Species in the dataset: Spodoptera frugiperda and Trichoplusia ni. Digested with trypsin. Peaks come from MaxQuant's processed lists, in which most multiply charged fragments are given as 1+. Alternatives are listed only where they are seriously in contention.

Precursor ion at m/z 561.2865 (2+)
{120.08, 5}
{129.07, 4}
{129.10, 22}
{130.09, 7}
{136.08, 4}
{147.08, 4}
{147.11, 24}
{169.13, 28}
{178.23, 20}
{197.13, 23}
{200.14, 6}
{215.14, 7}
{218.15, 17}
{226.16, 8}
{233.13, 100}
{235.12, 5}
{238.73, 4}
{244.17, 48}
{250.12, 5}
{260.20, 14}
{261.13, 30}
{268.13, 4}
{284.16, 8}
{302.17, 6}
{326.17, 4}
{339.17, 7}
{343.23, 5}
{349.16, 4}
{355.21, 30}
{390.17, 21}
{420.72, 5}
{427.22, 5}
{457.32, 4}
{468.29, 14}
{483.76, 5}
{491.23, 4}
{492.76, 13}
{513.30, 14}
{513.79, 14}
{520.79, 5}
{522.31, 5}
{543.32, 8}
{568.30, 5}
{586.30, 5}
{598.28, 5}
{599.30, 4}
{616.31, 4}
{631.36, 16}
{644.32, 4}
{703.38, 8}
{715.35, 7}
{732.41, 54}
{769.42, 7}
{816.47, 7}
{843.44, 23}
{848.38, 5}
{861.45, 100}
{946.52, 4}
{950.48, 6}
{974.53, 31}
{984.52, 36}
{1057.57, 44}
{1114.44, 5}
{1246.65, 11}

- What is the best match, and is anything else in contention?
  1) M[Oxidation]LETYLHAK	99%

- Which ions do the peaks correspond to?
  y(7)	861.45
a(2)	233.13
y(6)	732.41
y(8)	974.53
b(2)	261.13
y(3)	355.21
y(1)	147.11
b(2)-CH4SO	197.13
y(7)-H2O	843.44
y(1)-H2O	129.10
b(3)	390.17
y(2)	218.15
y(5)	631.36
y(4)	468.29
y(1)-NH3	130.09
y(2)-H2O	200.14
b(4)-CH4SO	427.22
b(4)	491.23
immonium Y	136.08
b(3)-CH4SO	326.17

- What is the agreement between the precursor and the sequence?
  From the calculated m/z, 561.2866, an error of -0.2 ppm follows.

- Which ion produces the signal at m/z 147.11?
  m/z 147.11 is assigned as y(1), that is, the last residue (K), charge 1+.

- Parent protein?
  type I protein arginine methyltransferase (LOC118277099, A0A2H1V0N7, Spodoptera frugiperda), residues 241 to 249 (other genes whose proteins hold it: 1).

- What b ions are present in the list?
  b2, b3 and b4.